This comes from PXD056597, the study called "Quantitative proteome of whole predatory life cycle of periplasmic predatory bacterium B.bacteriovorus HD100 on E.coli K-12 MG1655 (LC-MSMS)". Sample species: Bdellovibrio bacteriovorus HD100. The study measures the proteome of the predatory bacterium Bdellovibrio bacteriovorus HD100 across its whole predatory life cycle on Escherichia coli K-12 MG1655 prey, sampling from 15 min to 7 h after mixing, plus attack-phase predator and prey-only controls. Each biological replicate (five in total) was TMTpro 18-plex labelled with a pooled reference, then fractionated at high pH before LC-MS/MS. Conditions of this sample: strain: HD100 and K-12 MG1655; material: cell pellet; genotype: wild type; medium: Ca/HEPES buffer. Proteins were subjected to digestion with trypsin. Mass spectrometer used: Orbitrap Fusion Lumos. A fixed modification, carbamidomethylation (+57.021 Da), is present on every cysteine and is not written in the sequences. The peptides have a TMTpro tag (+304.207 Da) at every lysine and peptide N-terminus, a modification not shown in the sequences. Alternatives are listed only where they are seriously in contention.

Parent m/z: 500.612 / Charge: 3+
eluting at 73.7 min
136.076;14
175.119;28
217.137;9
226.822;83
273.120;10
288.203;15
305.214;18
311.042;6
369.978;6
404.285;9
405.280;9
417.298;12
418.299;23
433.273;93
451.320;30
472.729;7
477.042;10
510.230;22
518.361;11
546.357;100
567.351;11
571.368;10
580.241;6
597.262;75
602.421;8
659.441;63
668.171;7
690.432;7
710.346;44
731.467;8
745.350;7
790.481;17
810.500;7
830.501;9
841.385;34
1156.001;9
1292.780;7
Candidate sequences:
#1 QLLMISGYDR, 99%
Explained intensity: 64% | Bond coverage: 7 of 9 | Protein match: Aspartate--tRNA(Asp/Asn) ligase (aspS, Q6MI59) | Protein's organism: Bdellovibrio bacteriovorus | Measured neutral mass: 1498.814 Da | Stretches of unproven order: G7-D9
Annotated peaks:
ion	m/z
y1	175.119
y4	510.230
y5	597.262
y6	710.346
y7	841.385
b1	433.273
b2	546.357
b3	659.441
b4	790.481
y2-17	273.120
y5-17	580.241
a1	405.280
a2	518.361
immonium Y	136.076
cleaved tag	305.214